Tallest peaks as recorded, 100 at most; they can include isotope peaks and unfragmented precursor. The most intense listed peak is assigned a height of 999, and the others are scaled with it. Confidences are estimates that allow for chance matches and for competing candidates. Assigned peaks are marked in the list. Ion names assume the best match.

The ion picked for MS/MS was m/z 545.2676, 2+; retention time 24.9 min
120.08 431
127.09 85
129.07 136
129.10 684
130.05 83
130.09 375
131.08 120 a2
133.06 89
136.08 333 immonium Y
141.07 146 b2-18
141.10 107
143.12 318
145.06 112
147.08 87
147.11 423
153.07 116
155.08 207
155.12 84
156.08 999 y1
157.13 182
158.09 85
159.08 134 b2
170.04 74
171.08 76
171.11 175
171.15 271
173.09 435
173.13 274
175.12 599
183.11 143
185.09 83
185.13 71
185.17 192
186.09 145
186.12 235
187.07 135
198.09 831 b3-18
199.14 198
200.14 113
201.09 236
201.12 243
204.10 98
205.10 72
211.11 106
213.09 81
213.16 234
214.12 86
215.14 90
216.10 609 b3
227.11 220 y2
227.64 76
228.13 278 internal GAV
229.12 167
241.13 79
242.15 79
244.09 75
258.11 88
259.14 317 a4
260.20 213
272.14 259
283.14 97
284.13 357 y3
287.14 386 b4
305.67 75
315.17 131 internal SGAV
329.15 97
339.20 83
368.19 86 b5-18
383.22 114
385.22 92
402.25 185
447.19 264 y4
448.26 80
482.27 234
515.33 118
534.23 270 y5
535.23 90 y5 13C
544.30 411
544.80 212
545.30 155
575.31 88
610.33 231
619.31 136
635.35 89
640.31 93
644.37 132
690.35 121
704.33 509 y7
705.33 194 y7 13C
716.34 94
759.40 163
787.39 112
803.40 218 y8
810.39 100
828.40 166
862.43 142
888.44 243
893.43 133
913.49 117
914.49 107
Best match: ASGAVGLSYGAH
ID confidence: 0.99
Modified residues: none
Molecular formula: C47H72N14O16
Mass error: -4.1 ppm
Intensity explained: 33%
Bonds covered: 9 of 11
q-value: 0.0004
From protein: Isovaleryl-CoA dehydrogenase, mitochondrial (Ivd, Q9JHI5)
Residues: 119-130
Organism: Mus musculus
Precursor neutral mass: 1088.521 Da
Termini: one end was not made by the enzyme
Residues whose order the peaks leave open: A1-S2, G6-L7

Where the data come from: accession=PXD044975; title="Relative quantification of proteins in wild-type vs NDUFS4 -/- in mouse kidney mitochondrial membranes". Sample: Mus musculus. Sample conditions: material: kidney mitochondrial membranes; genotype: wild type; health: healthy; time: age 4-5 weeks. enzyme=trypsin. Run on Q Exactive HF, fragmented with HCD.